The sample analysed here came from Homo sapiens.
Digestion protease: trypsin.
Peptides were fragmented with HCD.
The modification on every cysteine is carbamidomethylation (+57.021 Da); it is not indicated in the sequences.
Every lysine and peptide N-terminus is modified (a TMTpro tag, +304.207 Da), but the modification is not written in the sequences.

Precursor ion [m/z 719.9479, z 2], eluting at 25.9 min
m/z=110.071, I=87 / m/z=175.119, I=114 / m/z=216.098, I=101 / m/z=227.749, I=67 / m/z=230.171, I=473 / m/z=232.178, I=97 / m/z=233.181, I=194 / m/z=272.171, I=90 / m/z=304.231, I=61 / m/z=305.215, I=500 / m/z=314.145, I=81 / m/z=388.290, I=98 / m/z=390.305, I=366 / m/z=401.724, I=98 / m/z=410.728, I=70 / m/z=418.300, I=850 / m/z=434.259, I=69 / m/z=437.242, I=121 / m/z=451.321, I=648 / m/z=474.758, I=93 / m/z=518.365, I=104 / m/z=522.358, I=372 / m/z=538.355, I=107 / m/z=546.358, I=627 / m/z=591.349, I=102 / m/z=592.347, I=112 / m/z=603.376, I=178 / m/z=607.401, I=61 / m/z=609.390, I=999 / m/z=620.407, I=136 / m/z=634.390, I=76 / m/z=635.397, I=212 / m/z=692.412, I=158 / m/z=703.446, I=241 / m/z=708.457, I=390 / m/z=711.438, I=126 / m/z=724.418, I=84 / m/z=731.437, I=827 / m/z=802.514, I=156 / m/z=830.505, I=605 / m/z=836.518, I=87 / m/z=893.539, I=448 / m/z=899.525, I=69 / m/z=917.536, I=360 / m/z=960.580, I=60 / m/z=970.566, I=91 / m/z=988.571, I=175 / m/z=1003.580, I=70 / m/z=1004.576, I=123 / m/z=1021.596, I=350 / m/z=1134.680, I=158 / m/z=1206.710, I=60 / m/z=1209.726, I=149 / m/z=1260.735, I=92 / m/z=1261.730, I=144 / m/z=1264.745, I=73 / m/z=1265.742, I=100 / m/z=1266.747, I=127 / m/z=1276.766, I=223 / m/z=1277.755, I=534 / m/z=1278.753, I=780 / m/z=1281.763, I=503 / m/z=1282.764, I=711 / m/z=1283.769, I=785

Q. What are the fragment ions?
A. y1 at 451.321, y2 at 522.358, y3 at 609.390, y4 at 708.457, y5 at 836.518, y6 at 893.539, y7 at 1021.596, b1 at 418.300, b2 at 546.358, b3 at 603.376, b4 at 731.437, b5 at 830.505, b6 at 917.536, b7 at 988.571, y7-H2O at 1003.580, y7-NH3 at 1004.576, b6-H2O at 899.525, b7-H2O at 970.566, a1 at 390.305, a2 at 518.365, a4 at 703.446, a5 at 802.514, a7 at 960.580, p-NH3²⁺ at 711.438, int QGQ at 314.145, intact tag at 305.215

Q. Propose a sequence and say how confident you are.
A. LQGQVSAK (prob. 99%)

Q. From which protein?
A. Kinesin-like protein KIF20A (KIF20A, O95235), residues 820 to 827.

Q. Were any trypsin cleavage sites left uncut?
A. Count: 0.

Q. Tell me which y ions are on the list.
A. y1, y2, y3, y4, y5, y6 and y7.